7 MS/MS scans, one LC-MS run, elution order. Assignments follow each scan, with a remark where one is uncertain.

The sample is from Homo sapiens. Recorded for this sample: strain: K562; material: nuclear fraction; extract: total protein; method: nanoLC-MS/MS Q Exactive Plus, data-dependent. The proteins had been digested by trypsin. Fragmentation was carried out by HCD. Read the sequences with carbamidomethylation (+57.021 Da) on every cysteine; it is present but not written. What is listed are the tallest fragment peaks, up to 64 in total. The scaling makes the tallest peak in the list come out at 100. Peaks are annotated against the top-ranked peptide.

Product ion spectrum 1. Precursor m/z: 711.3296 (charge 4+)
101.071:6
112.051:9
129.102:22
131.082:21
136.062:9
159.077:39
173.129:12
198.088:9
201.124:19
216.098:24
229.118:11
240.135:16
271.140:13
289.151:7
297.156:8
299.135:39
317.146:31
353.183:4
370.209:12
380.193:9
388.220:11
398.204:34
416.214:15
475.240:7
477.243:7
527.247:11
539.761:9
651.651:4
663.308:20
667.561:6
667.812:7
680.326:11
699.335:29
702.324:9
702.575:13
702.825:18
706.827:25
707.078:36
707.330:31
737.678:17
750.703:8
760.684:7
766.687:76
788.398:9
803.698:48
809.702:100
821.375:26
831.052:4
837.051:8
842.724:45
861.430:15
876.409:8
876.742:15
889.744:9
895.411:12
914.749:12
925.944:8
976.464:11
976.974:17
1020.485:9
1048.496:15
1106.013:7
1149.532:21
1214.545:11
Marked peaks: 477.243 y4, 663.308 y6, 821.375 y8, 475.240 y9^2+, 539.761 y10^2+, 861.430 y16^2+, 925.944 y17^2+, 976.464 y18^2+, 680.326 y19^3+, 1048.496 y20^2+, 699.335 y20^3+, 1106.013 y21^2+, 737.678 y21^3+, 1149.532 y22^2+, 766.687 y22^3+, 809.702 y23^3+, 842.724 y24^3+, 876.409 y25^3+, 895.411 y26^3+, 159.077 b2, 216.098 b3, 317.146 b4, 416.214 b5, 198.088 b3-H2O, 299.135 b4-H2O, 398.204 b5-H2O, 527.247 b6-H2O, 131.082 a2, 289.151 a4, 388.220 a5, 706.827 parent-H2O^4+, 707.078 parent-NH3^4+, 173.129 int. TV-CO, 201.124 int. TV, 229.118 int. VE, 101.071 immonium Q, 707.330 parent-NH3^4+ isotope, 876.742 y25^3+ isotope, 976.974 y18^2+ isotope
Proposed sequence: TGGTVESDGSTESTGRLEEKGTGESQSR (prob. 0.99)
Modified residues: none | Elemental formula: C110H184N36O52 | Bonds covered: 16 of 27

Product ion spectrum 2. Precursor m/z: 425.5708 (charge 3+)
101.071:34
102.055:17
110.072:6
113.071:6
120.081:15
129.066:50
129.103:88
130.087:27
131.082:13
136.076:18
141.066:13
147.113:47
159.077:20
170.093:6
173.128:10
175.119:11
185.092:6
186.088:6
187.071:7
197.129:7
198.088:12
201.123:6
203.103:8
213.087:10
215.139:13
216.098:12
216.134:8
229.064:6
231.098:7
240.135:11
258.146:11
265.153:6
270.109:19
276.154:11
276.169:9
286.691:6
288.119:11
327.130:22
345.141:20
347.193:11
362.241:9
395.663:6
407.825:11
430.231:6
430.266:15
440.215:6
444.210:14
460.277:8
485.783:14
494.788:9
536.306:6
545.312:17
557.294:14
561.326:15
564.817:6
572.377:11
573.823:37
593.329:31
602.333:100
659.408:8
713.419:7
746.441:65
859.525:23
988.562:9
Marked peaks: 147.113 y1, 276.154 y2, 347.193 y3, 460.277 y4, 561.326 y5, 746.441 y7, 859.525 y8, 430.266 y8^2+, 988.562 y9, 494.788 y9^2+, 545.312 y10^2+, 573.823 y11^2+, 602.333 y12^2+, 129.066 b2, 186.088 b3, 129.103 y1-H2O, 130.087 y1-NH3, 258.146 y2-H2O, 485.783 y9-H2O^2+, 536.306 y10-H2O^2+, 564.817 y11-H2O^2+, 593.329 y12-H2O^2+, 101.071 a2, 131.082 int. GT-CO, 141.066 int. GT-H2O, 159.077 int. GT, 197.129 int. TL-H2O, 198.088 int. GGT-H2O, 203.103 int. TE-CO, 213.087 int. TE-H2O, 215.139 int. TL, 216.098 int. GGT, 231.098 int. TE, 270.109 int. GTE-H2O, 288.119 int. GTE, 345.141 int. GGTE, 102.055 immonium E
Proposed sequence: AGGTEIGKTLAEK (prob. 0.99)
Modified residues: none | Elemental formula: C54H95N15O20 | Bonds covered: 11 of 12

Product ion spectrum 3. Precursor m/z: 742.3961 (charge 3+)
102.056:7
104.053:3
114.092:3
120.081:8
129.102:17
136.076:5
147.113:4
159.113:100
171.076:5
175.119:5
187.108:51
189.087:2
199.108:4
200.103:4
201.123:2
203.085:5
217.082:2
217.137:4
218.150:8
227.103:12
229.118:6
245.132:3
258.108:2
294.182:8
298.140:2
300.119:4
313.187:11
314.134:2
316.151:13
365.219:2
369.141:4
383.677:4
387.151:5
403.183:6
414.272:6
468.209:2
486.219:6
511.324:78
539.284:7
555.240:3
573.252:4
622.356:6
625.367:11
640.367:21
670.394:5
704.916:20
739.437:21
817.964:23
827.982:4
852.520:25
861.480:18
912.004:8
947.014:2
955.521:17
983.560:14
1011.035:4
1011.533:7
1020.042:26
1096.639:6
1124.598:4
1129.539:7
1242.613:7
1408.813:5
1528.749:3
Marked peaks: 147.113 y1, 218.150 y2, 159.113 y3^2+, 414.272 y4, 511.324 y5, 640.367 y6, 739.437 y7, 852.520 y8, 983.560 y9, 1096.639 y10, 1408.813 y13, 704.916 y13^2+, 817.964 y15^2+, 861.480 y16^2+, 912.004 y17^2+, 955.521 y18^2+, 1020.042 y19^2+, 187.108 b2, 316.151 b3, 403.183 b4, 1129.539 b11, 1242.613 b12, 129.102 y1-H2O, 201.123 y2-NH3, 622.356 y6-H2O, 947.014 y18-NH3^2+, 1011.035 y19-H2O^2+, 1011.533 y19-NH3^2+, 298.140 b3-H2O, 486.219 b5-H2O, 573.252 b6-H2O, 171.076 int. ST-H2O, 189.087 int. ST, 199.108 int. PE-CO, 217.082 int. ES, 217.137 int. IM-CO, 227.103 int. PE, 229.118 int. VE, 245.132 int. IM, 294.182 int. PPV, 313.187 int. PSK, 314.134 int. SPE, 365.219 int. PPVA, 539.284 int. PEPSK, 670.394 int. PSKIML, 102.056 immonium E, 104.053 immonium M
Proposed sequence: SVESTSPEPSKIMLVEPPVAK (prob. 0.99)
Modified residues: none | Elemental formula: C98H165N23O33S | Bonds covered: 16 of 20

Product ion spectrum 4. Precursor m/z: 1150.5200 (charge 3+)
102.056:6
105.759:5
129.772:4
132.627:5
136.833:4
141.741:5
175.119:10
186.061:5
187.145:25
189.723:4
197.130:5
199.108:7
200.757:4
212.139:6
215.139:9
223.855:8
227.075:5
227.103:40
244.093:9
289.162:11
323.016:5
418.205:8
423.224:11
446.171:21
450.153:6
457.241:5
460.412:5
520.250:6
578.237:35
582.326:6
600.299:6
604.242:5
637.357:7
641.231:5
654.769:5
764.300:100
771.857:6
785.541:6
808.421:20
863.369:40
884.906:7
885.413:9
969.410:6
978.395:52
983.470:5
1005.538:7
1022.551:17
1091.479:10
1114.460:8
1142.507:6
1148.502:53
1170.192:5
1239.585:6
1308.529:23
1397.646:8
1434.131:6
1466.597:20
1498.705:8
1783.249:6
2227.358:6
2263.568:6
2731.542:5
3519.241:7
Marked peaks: 175.119 y1, 289.162 y2, 418.205 y3, 578.237 y4, 764.300 y6, 863.369 y7, 978.395 y8, 1091.479 y9, 1148.502 y10, 1308.529 y11, 654.769 y11^2+, 1466.597 y13, 215.139 b2, 637.357 b6, 1022.551 b10, 1498.705 b14, 197.130 b2-H2O, 423.224 b4-H2O, 187.145 a2, 199.108 int. PE-CO, 227.103 int. PE, 244.093 int. NE, 446.171 int. CGLD, 582.326 int. PVGTQV, 102.056 immonium E
Proposed sequence: TLPEPVGTQVSMEEIQNESACGLDVGECENR as its M+1 isotope (prob. 0.90)
Modified residues: only the fixed ones | Elemental formula: C139H226N40O56S3 | Bonds covered: 15 of 30

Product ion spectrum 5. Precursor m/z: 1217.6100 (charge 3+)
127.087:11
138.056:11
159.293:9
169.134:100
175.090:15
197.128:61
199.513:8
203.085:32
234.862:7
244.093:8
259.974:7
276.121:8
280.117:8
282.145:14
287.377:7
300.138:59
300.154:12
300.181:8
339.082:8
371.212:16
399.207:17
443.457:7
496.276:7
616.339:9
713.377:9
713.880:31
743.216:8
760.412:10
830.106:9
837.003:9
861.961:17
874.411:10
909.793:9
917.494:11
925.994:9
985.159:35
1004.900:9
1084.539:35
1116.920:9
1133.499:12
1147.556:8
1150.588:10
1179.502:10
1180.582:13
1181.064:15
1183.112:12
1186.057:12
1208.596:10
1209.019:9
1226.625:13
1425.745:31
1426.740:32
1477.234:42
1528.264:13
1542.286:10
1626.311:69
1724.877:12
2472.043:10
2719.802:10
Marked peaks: 760.412 y6, 1425.745 y12, 713.377 y12^2+, 861.961 y15^2+, 1183.112 y21^2+, 1226.625 y22^2+, 1477.234 y26^2+, 1724.877 y31^2+, 203.085 b2, 300.138 b3, 399.207 b4, 917.494 y16-H2O^2+, 175.090 a2, 371.212 a4, 282.145 int. PTT-H2O, 300.154 int. PTT, 496.276 int. PVPTT, 1426.740 y12 isotope
Proposed sequence: AMPVPTTPEFQSPVTTDQ(+0.98)PISPEPITQPSCIKR (prob. 0.80)

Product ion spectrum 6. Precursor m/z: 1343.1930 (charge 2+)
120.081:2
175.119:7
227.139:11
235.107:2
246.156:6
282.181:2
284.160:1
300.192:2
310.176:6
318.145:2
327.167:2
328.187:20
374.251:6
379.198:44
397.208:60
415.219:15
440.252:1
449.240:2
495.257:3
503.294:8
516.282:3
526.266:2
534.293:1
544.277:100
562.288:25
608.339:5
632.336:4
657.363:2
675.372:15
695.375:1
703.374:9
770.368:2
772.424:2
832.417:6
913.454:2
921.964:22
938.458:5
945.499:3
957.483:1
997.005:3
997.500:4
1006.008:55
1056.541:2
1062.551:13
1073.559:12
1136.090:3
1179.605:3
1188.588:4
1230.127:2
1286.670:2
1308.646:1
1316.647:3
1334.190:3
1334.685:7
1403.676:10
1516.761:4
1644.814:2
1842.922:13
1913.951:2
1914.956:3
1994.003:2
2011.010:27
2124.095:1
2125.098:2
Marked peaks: 175.119 y1, 246.156 y2, 374.251 y3, 503.294 y4, 632.336 y5, 703.374 y6, 832.417 y7, 945.499 y8, 1073.559 y9, 1188.588 y10, 1316.647 y11, 1403.676 y12, 1516.761 y13, 1644.814 y14, 1842.922 y16, 921.964 y16^2+, 1913.951 y17, 957.483 y17^2+, 2011.010 y18, 1006.008 y18^2+, 2124.095 y19, 1062.551 y19^2+, 1136.090 y20^2+, 1179.605 y21^2+, 1230.127 y22^2+, 1286.670 y23^2+, 227.139 b2, 328.187 b3, 415.219 b4, 562.288 b5, 675.372 b6, 772.424 b7, 1056.541 y9-NH3, 913.454 y16-NH3^2+, 997.005 y18-H2O^2+, 997.500 y18-NH3^2+, 310.176 b3-H2O, 397.208 b4-H2O, 544.277 b5-H2O, 657.363 b6-H2O, 300.192 a3, 534.293 a5, 1334.190 parent-H2O^2+, 1334.685 parent-NH3^2+, 235.107 int. SF, 282.181 int. LPA, 327.167 int. PTQ, 440.252 int. PTQL, 449.240 int. LTSF, 495.257 int. PAPTQ, 608.339 int. PAPTQL, 120.081 immonium F, 1914.956 y17 isotope, 2125.098 y19 isotope
Proposed sequence: (+42.01)-ALTSFLPAPTQLSQDQLEAEEKAR (prob. 0.99)
Modified residues: acetylation on the N-terminus | Elemental formula: C117H189N31O41 | Bonds covered: 22 of 23

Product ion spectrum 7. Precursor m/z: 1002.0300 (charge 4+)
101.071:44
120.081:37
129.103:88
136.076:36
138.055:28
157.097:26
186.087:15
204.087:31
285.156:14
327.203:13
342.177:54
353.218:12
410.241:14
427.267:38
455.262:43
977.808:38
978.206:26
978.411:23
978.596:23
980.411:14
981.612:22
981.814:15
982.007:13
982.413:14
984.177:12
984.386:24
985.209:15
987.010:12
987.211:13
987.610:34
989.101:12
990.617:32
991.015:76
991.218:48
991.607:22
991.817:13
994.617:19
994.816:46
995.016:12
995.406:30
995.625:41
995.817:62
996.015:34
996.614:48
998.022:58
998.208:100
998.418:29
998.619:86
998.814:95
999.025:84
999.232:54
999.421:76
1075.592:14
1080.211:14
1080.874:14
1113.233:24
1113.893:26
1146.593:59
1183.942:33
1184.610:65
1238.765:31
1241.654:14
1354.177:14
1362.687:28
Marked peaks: 1075.592 y9, 1362.687 y24^2+, 1080.211 y29^3+, 1113.233 y30^3+, 1183.942 y32^3+, 157.097 b2, 285.156 b3, 342.177 b4, 455.262 b5, 1354.177 y24-NH3^2+, 129.103 a2, 427.267 a5, 101.071 immonium Q, 120.081 immonium F, 136.076 immonium Y
Proposed sequence: GVQGIIVVNTEGIPIKSTMDNPTTTQYASLMHSFILK as its M+1 isotope (prob. 0.60)